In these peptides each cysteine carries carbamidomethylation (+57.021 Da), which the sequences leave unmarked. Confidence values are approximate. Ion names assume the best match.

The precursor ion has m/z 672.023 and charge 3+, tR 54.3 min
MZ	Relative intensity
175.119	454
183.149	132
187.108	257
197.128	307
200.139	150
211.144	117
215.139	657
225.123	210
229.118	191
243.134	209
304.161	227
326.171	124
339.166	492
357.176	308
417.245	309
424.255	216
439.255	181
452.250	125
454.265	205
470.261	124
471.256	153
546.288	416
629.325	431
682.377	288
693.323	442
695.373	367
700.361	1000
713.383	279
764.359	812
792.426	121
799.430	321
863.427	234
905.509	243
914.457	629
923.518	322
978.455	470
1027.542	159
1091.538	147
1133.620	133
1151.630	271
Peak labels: [(175.119, "y1 +R"), (304.161, "y2 +E"), (417.245, "y3 +L"), (546.288, "y4 +E"), (693.323, "y5 +M(+15.99)"), (764.359, "y6 +A"), (863.427, "y7 +V"), (978.455, "y8 +D"), (1091.538, "y9 +L"), (243.134, "b2 +EL"), (357.176, "b3 +N"), (470.261, "b4 +I"), (713.383, "b6 +KD"), (923.518, "b8 +PL"), (1151.630, "b10 +LD"), (629.325, "y5-CH4SO"), (700.361, "y6-CH4SO"), (799.430, "y7-CH4SO"), (914.457, "y8-CH4SO"), (1027.542, "y9-CH4SO"), (225.123, "b2-H2O"), (339.166, "b3-H2O"), (452.250, "b4-H2O"), (695.373, "b6-H2O"), (792.426, "b7-H2O"), (905.509, "b8-H2O"), (1133.620, "b10-H2O"), (215.139, "a2"), (183.149, "internal PL-CO"), (211.144, "internal PL"), (229.118, "internal LD"), (326.171, "internal DPL"), (439.255, "internal DPLL"), (454.265, "internal IKDP"), (471.256, "internal NIKD")]
Peptide candidates:
1) ELNIKDPLLDVAM(+15.99)ELER (prob. 99%)
Theoretical neutral mass: 2013.0452 Da
Intensity explained: 90%
Bond coverage: 13 of 16
Protein: Citrate synthase (gltA, B6EHU9)
Organism: Aliivibrio salmonicida
Order not shown by the fragments: E1-L2, K5-D6, P7-L8

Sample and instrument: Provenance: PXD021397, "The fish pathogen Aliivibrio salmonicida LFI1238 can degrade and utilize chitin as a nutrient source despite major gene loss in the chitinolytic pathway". Origin (species): Aliivibrio salmonicida LFI1238. Recorded for this sample: strain: LFI1238; medium: minimal medium with 1% beta-chitin as sole carbon source; time: mid-exponential phase. Protease: trypsin. Instrument and fragmentation method: Q Exactive, HCD.